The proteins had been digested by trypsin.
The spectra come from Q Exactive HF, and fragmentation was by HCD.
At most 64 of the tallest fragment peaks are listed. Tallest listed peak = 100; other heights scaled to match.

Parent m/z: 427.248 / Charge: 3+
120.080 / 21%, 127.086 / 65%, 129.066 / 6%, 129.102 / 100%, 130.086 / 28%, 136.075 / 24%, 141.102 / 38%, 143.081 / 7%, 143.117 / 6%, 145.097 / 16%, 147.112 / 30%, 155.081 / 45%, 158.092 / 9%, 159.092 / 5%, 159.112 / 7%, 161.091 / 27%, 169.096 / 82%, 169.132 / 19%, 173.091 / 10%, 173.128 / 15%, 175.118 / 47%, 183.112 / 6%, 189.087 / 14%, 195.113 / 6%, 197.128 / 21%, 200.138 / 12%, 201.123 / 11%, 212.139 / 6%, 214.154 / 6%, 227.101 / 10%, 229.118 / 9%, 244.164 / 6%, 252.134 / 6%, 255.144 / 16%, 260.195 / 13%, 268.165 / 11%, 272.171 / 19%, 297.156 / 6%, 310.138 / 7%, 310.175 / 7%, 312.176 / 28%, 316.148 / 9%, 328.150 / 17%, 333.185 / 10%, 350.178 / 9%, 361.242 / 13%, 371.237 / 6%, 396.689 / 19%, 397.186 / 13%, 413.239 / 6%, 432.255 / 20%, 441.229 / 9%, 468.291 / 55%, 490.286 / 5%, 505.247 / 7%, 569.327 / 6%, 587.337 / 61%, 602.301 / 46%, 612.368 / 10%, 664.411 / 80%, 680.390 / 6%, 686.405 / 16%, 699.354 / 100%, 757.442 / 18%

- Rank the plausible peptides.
  TSLDAKPVPVPR
Est. probability: 99%

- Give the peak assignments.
  175.118 -> y1, 272.171 -> y2, 371.237 -> y3, 468.291 -> y4, 664.411 -> y6, 189.087 -> b2, 158.092 -> y1-NH3, 255.144 -> y2-NH3, 161.091 -> a2, 316.148 -> int. SLD